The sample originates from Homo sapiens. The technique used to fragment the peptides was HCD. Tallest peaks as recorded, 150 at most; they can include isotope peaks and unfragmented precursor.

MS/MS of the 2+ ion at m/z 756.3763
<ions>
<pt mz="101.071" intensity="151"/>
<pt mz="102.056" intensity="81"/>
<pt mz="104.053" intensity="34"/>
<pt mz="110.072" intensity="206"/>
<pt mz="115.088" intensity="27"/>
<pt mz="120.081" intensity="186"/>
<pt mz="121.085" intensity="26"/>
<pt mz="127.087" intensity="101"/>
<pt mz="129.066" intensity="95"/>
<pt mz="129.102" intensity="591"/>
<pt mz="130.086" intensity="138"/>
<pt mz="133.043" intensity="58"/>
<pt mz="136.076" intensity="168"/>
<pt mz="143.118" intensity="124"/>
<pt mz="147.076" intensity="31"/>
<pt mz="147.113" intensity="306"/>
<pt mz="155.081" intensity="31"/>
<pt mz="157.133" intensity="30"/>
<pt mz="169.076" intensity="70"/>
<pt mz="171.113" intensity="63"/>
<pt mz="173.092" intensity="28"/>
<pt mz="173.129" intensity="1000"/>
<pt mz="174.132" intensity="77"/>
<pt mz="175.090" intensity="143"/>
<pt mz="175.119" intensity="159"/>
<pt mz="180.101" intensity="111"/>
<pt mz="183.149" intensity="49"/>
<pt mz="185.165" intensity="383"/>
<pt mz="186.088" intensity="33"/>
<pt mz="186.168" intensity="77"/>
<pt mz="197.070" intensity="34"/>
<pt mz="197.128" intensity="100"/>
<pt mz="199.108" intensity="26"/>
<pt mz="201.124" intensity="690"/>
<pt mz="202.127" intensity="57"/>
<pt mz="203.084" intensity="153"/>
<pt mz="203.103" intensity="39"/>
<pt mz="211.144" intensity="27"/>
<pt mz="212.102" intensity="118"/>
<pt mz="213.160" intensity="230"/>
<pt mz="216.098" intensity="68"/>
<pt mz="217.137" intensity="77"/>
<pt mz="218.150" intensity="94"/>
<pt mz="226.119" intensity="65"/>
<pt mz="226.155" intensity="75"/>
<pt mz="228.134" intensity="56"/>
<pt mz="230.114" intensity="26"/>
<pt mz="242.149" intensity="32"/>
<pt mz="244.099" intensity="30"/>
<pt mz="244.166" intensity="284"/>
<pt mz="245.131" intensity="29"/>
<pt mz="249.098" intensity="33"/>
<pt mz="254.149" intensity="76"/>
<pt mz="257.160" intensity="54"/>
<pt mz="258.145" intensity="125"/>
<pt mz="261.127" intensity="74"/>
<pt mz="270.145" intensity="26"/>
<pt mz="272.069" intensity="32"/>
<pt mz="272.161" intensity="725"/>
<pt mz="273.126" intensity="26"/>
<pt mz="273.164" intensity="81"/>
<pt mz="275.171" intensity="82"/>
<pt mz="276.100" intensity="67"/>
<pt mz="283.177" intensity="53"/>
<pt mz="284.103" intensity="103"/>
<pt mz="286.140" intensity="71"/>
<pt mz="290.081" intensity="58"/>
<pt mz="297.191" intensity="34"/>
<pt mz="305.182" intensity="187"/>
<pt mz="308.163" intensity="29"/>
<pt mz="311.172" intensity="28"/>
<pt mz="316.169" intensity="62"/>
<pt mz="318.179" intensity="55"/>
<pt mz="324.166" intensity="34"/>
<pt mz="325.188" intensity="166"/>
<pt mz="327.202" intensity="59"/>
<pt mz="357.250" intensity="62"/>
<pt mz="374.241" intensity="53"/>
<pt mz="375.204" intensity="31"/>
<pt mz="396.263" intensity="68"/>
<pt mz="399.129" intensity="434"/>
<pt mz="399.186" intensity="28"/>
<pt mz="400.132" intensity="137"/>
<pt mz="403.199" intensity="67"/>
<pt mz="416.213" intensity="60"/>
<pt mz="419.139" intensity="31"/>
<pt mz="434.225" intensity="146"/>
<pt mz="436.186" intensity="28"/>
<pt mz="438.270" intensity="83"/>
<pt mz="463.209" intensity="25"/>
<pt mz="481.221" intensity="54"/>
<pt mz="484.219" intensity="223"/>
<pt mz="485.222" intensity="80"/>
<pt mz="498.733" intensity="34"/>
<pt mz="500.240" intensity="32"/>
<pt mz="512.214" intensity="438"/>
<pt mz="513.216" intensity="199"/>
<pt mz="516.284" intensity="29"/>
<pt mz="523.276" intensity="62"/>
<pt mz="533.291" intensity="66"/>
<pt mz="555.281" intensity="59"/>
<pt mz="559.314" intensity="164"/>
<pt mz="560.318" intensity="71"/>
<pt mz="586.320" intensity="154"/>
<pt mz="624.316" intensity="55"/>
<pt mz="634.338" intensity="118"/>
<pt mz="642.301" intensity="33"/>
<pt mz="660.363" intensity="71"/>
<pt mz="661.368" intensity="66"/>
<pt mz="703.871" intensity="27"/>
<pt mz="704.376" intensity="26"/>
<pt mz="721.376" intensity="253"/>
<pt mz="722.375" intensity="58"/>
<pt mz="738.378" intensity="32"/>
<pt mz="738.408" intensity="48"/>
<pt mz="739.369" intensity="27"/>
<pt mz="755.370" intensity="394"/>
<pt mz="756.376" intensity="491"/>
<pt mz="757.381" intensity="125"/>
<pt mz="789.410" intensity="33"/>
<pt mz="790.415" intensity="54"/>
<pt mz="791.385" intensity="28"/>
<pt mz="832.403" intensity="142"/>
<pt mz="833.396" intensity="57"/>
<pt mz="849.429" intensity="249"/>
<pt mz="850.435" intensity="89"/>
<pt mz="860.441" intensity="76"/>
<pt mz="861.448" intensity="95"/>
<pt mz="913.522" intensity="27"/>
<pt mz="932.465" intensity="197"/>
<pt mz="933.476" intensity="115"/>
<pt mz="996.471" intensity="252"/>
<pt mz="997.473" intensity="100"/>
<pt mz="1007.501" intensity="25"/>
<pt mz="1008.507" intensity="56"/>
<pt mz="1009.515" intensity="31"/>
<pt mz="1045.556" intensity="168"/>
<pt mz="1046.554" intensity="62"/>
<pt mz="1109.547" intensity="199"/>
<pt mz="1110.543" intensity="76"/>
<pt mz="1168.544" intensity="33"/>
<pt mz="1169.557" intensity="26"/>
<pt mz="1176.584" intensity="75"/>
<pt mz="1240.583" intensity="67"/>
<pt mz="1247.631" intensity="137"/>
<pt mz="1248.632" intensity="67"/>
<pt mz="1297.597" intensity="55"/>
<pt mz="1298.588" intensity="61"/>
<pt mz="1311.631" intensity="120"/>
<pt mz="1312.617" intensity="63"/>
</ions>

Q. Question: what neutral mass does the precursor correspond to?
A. The m/z less the proton mass (1.00728), all multiplied by 2, is 1510.738 Da.

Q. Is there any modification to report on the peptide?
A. Yes, report oxidation on M6.

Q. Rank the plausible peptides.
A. TVAMLM[Oxidation]QSTVESAK, 99%

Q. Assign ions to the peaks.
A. [(147.11, "y1 +K"), (218.15, "y2 +A"), (305.18, "y3 +S"), (434.23, "y4 +E"), (533.29, "y5 +V"), (634.34, "y6 +T"), (721.38, "y7 +S"), (849.43, "y8 +Q"), (996.47, "y9 +M[Oxidation]"), (498.73, "y9++"), (1109.55, "y10 +L"), (555.28, "y10++"), (1240.58, "y11 +M"), (1311.63, "y12 +A"), (201.12, "b2 +TV"), (272.16, "b3 +A"), (403.20, "b4 +M"), (516.28, "b5 +L"), (791.39, "b7 +M[Oxidation]Q"), (129.10, "y1-H2O"), (130.09, "y1-NH3"), (416.21, "y4-H2O"), (832.40, "y8-NH3"), (932.47, "y9-CH4SO"), (1045.56, "y10-CH4SO"), (523.28, "y10-CH4SO++"), (1247.63, "y12-CH4SO"), (254.15, "b3-H2O"), (173.13, "a2"), (244.17, "a3"), (375.20, "a4"), (756.38, "prec++"), (316.17, "int. AML"), (101.07, "imm. Q"), (102.06, "imm. E"), (104.05, "imm. M"), (174.13, "a2 isotope"), (202.13, "b2 isotope"), (273.16, "b3 isotope"), (722.38, "y7 isotope"), (850.44, "y8 isotope"), (933.48, "y9-CH4SO isotope"), (997.47, "y9 isotope"), (1046.55, "y10-CH4SO isotope"), (1110.54, "y10 isotope"), (1248.63, "y12-CH4SO isotope")]